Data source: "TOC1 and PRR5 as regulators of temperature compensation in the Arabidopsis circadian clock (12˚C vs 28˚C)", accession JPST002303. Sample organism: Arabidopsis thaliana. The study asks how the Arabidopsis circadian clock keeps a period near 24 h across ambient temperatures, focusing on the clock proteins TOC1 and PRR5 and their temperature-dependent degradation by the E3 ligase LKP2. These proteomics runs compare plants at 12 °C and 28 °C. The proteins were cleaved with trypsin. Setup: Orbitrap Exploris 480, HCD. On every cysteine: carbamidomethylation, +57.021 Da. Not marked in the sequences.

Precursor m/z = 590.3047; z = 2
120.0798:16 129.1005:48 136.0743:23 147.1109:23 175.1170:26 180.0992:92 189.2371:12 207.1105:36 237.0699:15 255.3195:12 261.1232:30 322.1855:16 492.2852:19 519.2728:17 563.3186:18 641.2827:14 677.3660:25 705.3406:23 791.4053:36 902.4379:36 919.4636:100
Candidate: IM(+15.99)QNNAAVFR 90%
Formula: C50H82N16O15S | Precursor error: +7.0 ppm | Cleavages seen: 7 of 9 | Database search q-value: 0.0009 | From protein: Succinate dehydrogenase [ubiquinone] flavoprotein subunit 1, mitochondrial (SDH1-1, O82663) | Organism: Arabidopsis thaliana | Precursor neutral mass: 1178.595 Da | Stretches of unproven order: I1-M2, A7-V8
Fragment assignments:
919.4636 → y8
791.4053 → y7
902.4379 → y8-NH3
261.1232 → b2
175.1170 → y1
677.3660 → y6
492.2852 → y4
563.3186 → y5
120.0798 → immonium F
322.1855 → y2